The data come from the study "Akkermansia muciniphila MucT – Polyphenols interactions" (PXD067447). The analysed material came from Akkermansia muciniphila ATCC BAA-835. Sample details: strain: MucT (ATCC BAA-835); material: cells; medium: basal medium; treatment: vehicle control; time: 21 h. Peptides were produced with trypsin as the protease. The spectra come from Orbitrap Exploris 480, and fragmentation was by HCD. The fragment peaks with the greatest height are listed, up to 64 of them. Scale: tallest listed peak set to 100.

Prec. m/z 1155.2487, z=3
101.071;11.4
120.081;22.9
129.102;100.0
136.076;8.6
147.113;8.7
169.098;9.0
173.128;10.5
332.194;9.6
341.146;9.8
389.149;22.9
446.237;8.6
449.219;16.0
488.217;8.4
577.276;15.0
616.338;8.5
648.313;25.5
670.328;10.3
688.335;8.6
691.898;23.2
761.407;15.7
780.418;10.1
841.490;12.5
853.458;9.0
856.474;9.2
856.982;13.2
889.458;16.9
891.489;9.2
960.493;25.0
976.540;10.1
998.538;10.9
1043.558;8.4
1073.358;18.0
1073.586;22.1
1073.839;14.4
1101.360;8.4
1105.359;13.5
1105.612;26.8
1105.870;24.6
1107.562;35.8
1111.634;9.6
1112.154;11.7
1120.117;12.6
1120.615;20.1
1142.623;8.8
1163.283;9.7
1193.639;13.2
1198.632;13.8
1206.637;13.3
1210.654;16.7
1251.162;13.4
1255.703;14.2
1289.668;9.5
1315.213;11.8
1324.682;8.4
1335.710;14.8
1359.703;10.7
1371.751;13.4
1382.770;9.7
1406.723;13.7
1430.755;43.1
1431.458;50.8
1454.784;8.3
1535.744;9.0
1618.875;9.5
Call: MEQVSLMELGKLAAEGQLEAEVFAQIAQCAQK
ID confidence: 50%
Other possibilities: MEQVSLMELGKLAAEGQIEAEVFAQIAQCAQK (confidence 50%)
These differ only by I and L, which have the same mass.
Fragment matches (top candidate): 147.113 = y1, 449.219 = y4, 577.276 = y5, 648.313 = y6, 761.407 = y7, 889.458 = y8, 960.493 = y9, 1107.562 = y10, 1206.637 = y11, 1406.723 = y13, 1535.744 = y14, 389.149 = b3, 488.217 = b4, 688.335 = b6, 1359.703 = b12, 129.102 = y1-H2O, 670.328 = b6-H2O, 446.237 = int VFAQ, 101.071 = immonium Q, 120.081 = immonium F